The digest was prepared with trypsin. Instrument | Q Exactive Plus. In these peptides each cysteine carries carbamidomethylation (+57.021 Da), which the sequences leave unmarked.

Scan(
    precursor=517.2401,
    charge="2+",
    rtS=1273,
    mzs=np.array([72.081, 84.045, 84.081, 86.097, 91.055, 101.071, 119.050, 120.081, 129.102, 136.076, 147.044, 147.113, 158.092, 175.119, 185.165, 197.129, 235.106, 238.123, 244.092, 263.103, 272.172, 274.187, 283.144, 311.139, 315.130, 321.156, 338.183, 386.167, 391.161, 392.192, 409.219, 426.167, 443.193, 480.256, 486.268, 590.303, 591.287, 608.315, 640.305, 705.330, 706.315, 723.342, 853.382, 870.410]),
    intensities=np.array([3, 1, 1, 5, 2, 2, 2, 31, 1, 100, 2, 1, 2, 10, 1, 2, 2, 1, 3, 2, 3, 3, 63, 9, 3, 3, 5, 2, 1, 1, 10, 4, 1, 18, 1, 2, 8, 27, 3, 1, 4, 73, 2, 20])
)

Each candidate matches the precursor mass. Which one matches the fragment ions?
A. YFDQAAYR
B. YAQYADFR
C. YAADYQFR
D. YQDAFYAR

It is A, YFDQAAYR. Count the b and y ions that match: 9 for A, 3 for B, 3 for C and 3 for D.

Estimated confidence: almost certain
Peak assignments: 175.12 [y_1], 338.18 [y_2], 409.22 [y_3], 480.26 [y_4], 608.32 [y_5], 723.34 [y_6], 870.41 [y_7], 311.14 [b_2], 426.17 [b_3], 158.09 [y_1-NH3], 321.16 [y_2-NH3], 392.19 [y_3-NH3], 591.29 [y_5-NH3], 705.33 [y_6-H2O], 706.32 [y_6-NH3], 853.38 [y_7-NH3], 283.14 [a_2], 235.11 [int AY], 244.09 [int DQ], 263.10 [int FD], 315.13 [int DQA], 386.17 [int DQAA], 391.16 [int FDQ], 84.05 [imm. Q-NH3], 101.07 [imm. Q], 120.08 [imm. F], 136.08 [imm. Y]